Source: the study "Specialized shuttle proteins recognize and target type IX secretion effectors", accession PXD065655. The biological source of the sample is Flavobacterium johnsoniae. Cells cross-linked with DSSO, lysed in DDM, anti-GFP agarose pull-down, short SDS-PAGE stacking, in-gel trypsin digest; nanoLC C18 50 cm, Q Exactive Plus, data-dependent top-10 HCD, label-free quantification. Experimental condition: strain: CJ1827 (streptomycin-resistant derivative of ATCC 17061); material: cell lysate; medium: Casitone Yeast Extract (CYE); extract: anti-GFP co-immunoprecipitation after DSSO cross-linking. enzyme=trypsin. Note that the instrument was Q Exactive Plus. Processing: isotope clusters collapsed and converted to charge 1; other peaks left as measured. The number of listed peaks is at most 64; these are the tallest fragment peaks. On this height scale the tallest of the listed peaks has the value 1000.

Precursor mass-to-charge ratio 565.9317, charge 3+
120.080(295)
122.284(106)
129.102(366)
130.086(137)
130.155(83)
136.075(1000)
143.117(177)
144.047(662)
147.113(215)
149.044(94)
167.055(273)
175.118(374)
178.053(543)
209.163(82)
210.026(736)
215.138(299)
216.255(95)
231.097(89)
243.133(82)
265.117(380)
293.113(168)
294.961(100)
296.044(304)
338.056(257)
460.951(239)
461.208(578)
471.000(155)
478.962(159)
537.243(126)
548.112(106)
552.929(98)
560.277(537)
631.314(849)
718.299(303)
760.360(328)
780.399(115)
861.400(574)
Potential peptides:
* YEAEAATVTEAVNGDR: 90%
Error: -0.9 ppm; Share of listed intensity explained: 47%; Bond coverage: 7 of 15; Measured neutral mass: 1694.773 Da
Peak labels:
175.118,y1
461.208,y4
560.277,y5
631.314,y6
760.360,y7
861.400,y8
293.113,b2
718.299,b7-H2O
265.117,a2
231.097,internal TE
136.075,imm(Y)